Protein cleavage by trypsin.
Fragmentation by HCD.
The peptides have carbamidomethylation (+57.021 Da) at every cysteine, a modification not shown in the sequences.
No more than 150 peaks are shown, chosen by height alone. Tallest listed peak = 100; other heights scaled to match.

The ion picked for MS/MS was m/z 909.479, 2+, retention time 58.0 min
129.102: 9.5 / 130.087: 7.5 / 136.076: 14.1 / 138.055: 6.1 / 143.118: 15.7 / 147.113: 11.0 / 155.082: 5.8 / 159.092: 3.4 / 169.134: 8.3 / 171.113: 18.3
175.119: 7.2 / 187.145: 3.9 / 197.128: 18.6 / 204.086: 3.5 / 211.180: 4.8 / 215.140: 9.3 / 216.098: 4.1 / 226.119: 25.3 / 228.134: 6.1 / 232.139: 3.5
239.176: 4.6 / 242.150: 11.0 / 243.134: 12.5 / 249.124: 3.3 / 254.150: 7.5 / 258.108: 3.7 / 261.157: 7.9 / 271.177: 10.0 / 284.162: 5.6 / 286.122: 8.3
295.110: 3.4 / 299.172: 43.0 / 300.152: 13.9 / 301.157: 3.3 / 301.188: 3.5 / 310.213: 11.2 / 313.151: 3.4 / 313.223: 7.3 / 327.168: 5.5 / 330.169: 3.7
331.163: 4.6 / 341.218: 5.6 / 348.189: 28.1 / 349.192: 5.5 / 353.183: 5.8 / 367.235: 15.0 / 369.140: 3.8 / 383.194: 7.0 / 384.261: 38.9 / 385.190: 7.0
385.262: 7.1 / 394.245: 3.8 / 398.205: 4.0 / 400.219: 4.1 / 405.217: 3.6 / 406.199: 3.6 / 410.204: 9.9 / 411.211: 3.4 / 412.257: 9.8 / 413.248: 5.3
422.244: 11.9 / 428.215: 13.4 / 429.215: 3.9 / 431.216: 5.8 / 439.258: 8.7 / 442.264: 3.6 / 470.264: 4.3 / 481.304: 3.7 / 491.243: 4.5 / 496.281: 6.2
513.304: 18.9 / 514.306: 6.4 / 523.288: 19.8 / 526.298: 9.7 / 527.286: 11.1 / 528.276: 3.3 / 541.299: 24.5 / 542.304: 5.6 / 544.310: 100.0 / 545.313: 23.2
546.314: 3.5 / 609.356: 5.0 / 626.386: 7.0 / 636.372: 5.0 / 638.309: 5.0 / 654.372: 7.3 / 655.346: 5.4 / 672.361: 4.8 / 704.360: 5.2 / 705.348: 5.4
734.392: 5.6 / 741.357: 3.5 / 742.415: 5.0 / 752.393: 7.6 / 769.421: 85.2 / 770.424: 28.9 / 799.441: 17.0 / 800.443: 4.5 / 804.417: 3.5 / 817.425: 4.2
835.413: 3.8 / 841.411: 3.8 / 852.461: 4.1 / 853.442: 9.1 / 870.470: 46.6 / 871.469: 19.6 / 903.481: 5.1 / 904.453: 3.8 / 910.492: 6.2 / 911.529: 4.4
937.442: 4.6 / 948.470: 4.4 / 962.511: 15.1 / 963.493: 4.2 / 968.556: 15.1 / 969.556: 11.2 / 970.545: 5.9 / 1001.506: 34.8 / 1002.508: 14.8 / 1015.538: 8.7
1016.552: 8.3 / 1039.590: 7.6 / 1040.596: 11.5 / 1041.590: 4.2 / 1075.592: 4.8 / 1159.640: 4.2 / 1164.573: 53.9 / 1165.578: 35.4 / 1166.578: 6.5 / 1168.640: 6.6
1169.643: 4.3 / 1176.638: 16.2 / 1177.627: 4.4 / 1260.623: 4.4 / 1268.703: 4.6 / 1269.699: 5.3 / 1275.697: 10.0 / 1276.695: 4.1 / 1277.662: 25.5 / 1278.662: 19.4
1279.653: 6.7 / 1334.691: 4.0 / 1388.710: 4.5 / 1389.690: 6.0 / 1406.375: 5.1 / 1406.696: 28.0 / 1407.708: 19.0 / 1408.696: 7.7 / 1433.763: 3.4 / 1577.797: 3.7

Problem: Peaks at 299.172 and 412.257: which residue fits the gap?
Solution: Spacing 113.085 -> leucine or isoleucine (L/I), residue mass 113.084.

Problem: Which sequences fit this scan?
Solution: AGLGIEIYMTPQPVSNK (confidence 99%)

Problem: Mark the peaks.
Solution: 129.102 [y(1)-H2O], 130.087 [y(1)-NH3], 136.076 [imm Y], 143.118 [int GL-CO], 147.113 [y(1)], 169.134 [int PV-CO], 171.113 [int GL], 197.128 [int PV], 226.119 [int PQ], 228.134 [int GLG], 242.150 [b(3)], 243.134 [int IE], 261.157 [y(2)], 271.177 [a(4)], 284.162 [int PVS], 295.110 [int YM], 299.172 [b(4)], 327.168 [int TPQ], 331.163 [y(3)-NH3], 341.218 [int GLGI], 348.189 [y(3)], 349.192 [y(3) 13C], 384.261 [a(5)], 385.262 [a(5) 13C], 394.245 [b(5)-H2O], 398.205 [int PVSN], 406.199 [int EIY], 412.257 [b(5)], 422.244 [int PQPV], 513.304 [a(6)], 514.306 [a(6) 13C], 523.288 [b(6)-H2O], 526.298 [y(5)-H2O], 527.286 [y(5)-NH3], 541.299 [b(6)], 542.304 [b(6) 13C], 544.310 [y(5)], 545.313 [y(5) 13C], 546.314 [y(5) 13C2], 626.386 [a(7)], 636.372 [b(7)-H2O], 654.372 [b(7)], 655.346 [y(6)-NH3], 672.361 [y(6)], 752.393 [y(7)-NH3], 769.421 [y(7)], 770.424 [y(7) 13C], 799.441 [b(8)-H2O], 800.443 [b(8)-H2O 13C], 852.461 [y(8)-H2O], 853.442 [y(8)-NH3], 870.470 [y(8)], 871.469 [y(8) 13C], 948.470 [b(9)], 1001.506 [y(9)], 1002.508 [y(9) 13C], 1164.573 [y(10)], 1165.578 [y(10) 13C], 1166.578 [y(10) 13C2], 1260.623 [y(11)-NH3], 1277.662 [y(11)], 1278.662 [y(11) 13C], 1388.710 [y(12)-H2O], 1389.690 [y(12)-NH3], 1406.696 [y(12)], 1407.708 [y(12) 13C]
Probable co-eluting peptide: LTDTLVTLYGPNTVVGR, 2+, precursor 910.00. Ions: 175.119 [y(1)], 215.140 [b(2)], 232.139 [y(2)], 431.216 [b(4)], 962.511 [y(9)], 1075.592 [y(10)], 1176.638 [y(11)]